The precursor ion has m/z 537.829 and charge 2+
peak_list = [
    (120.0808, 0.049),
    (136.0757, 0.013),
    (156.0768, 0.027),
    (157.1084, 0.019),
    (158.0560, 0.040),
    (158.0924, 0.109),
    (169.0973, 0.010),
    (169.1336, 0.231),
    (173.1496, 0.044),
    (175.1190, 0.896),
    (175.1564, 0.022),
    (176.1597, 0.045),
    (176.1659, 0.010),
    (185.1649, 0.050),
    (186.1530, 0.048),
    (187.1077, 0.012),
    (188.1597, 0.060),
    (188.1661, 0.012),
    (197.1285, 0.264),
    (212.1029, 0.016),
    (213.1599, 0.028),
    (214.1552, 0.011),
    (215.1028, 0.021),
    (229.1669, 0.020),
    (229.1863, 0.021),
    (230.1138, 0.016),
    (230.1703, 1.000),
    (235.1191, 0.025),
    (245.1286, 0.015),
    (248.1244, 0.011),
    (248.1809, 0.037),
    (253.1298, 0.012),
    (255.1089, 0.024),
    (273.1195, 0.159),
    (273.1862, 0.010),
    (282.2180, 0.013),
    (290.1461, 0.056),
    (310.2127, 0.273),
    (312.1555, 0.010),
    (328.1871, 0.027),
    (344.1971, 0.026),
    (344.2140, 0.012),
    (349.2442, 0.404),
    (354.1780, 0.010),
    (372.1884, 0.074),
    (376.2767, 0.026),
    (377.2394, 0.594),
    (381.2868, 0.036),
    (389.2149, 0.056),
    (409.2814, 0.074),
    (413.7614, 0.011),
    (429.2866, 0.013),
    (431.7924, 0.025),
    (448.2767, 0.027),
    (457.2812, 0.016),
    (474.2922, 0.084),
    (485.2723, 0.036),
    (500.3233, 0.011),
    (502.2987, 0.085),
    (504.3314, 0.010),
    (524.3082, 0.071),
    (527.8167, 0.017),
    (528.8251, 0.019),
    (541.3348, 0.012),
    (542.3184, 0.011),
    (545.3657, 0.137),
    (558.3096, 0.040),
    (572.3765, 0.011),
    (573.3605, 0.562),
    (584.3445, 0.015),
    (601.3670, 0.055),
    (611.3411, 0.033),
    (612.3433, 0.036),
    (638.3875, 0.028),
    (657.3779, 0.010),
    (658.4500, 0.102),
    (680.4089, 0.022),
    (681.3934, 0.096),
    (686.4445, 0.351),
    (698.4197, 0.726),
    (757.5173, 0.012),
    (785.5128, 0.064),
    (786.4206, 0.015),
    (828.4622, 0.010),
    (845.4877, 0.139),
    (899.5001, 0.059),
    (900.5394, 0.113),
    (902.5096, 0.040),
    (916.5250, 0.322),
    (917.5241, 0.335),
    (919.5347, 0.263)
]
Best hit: (tmt)-FPVIVDR
Certainty: 0.99
Next best: nothing close
Modified residues: a TMT 6/10/11-plex tag on the N-terminus | Chemical formula: C48[13C]4H84N11[15N]O12 | Theoretical neutral mass: 1073.6436 Da | Intensity explained: 76% | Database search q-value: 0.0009 | Taxon: Rattus norvegicus | Precursor neutral mass: 1073.643 Da
Fragment ions: 120.0808 imm(F); 157.1084 y1-H2O; 158.0924 y1-NH3; 169.1336 int. PV-CO; 175.1190 y1; 185.1649 int. VI-CO; 187.1077 int. VD-CO; 197.1285 int. PV; 213.1599 int. VI; 215.1028 int. VD; 230.1703 whole tag; 273.1195 y2-NH3; 290.1461 y2; 310.2127 int. PVI; 328.1871 int. IVD; 349.2442 a1; 372.1884 y3-NH3; 377.2394 b1; 389.2149 y3; 409.2814 int. PVIV; 474.2922 b2; 485.2723 y4-NH3; 502.2987 y4; 524.3082 int. PVIVD; 528.8251 p-H2O++; 545.3657 a3; 573.3605 b3; 584.3445 y5-NH3; 601.3670 y5; 658.4500 a4; 680.4089 y6-H2O; 681.3934 y6-NH3; 686.4445 b4; 698.4197 y6; 757.5173 a5; 785.5128 b5; 900.5394 b6

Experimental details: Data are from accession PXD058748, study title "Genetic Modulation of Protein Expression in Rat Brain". This one is from Rattus norvegicus. Recorded for this sample: material: whole brain. enzyme=trypsin. The measurements used Orbitrap Fusion as the mass spectrometer and HCD for fragmentation.